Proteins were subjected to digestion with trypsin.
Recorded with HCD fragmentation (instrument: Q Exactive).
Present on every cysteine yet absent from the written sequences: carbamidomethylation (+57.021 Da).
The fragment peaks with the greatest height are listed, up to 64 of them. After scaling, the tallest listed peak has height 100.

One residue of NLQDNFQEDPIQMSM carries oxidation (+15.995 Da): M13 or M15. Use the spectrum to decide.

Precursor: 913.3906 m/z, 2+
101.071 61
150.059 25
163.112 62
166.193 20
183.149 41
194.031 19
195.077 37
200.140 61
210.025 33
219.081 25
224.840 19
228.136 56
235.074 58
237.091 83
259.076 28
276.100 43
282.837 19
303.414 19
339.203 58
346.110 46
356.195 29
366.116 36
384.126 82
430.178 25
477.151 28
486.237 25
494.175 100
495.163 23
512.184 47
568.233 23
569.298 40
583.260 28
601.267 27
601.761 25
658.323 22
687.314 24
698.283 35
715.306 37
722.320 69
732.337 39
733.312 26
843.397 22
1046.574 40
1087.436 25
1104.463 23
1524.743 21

Modified at M13: NLQDNFQEDPIQM(+15.99)SM. y1 at 150.059 and y2 at 237.091 can be matched with the modification on M13, but not with it on M15.

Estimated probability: 0.99
Annotation: y1 +M = 150.059 | y2 +S = 237.091 | y3 +M(+15.99) = 384.126 | y4 +Q = 512.184 | y6 +PI = 722.320 | b2 +NL = 228.136 | b3 +Q = 356.195 | b6 +DNF = 732.337 | b9 +QED = 1104.463 | y2-H2O = 219.081 | y3-H2O = 366.116 | y4-H2O = 494.175 | y4-NH3 = 495.163 | y6-CH4SO = 658.323 | b5-NH3 = 568.233 | b6-NH3 = 715.306 | b9-NH3 = 1087.436 | a2 = 200.140 | internal M(+15.99)S = 235.074 | internal QM(+15.99) = 276.100 | internal PIQ = 339.203 | internal PIQM(+15.99) = 486.237 | Q immonium = 101.071